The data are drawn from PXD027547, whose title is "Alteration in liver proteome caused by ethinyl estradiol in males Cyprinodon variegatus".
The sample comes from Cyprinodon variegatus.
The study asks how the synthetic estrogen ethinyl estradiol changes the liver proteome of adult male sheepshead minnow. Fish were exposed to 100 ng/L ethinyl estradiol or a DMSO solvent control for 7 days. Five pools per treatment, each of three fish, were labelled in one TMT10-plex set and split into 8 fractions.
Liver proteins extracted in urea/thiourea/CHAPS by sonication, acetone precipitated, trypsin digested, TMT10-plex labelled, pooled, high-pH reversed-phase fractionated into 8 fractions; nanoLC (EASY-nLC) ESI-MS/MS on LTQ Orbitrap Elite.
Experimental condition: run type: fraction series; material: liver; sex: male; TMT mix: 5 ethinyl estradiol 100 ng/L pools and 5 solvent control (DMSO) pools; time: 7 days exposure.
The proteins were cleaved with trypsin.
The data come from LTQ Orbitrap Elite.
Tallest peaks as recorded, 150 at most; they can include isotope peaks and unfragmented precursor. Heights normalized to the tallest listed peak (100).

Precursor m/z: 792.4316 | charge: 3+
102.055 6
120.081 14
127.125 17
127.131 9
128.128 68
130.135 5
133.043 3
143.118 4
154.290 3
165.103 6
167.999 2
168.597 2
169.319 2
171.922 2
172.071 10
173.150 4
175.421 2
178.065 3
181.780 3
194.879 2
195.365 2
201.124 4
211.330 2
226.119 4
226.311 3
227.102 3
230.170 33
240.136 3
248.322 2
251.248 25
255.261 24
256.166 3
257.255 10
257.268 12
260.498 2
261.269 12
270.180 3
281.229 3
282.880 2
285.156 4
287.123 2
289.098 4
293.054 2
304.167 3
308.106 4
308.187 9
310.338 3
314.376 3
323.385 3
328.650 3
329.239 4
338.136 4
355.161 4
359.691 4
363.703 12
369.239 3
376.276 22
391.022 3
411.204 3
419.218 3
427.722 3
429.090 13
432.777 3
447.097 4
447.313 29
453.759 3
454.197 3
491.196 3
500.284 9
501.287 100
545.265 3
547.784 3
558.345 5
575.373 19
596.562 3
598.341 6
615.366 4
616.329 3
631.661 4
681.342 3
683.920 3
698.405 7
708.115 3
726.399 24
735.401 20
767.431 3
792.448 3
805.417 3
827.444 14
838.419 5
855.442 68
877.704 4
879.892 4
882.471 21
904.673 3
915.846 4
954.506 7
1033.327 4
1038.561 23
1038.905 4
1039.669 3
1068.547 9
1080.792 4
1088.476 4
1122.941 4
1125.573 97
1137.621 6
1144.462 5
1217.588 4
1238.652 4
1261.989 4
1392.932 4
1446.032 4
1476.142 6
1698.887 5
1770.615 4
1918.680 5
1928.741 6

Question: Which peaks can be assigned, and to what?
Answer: 376.276 = y1 +K(+229.16) | 447.313 = y2 +A | 575.373 = y3 +Q | 735.401 = y4 +C(+57.02) | 882.471 = y5 +F | 1038.561 = y7 +GV | 1137.621 = y8 +V | 329.239 = b1 +(+229.16)-V | 501.287 = b3 +GD | 598.341 = b4 +P | 726.399 = b5 +Q | 855.442 = b6 +E | 954.506 = b7 +V | 1068.547 = b8 +N | 1125.573 = b9 +G | 1238.652 = b10 +I | 558.345 = y3-NH3 | 359.691 = y4-NH3²⁺ | 838.419 = b6-NH3 | 698.405 = a5 | 827.444 = a6 | 172.071 = internal NG | 226.119 = internal PQ | 256.166 = internal VGV | 270.180 = internal GIV | 285.156 = internal NGI | 289.098 = internal C(+57.02)Q | 304.167 = internal GVF | 308.106 = internal FC(+57.02) | 355.161 = internal PQE | 102.055 = Imm-E | 120.081 = Imm-F | 133.043 = Imm-C(cam) | 230.170 = whole tag | 127.125 = reporter | 127.131 = reporter | 128.128 = reporter | 130.135 = reporter

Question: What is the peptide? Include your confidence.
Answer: (+229.16)-VGDPQEVNGIVGVFC(+57.02)QAK(+229.16) (99%)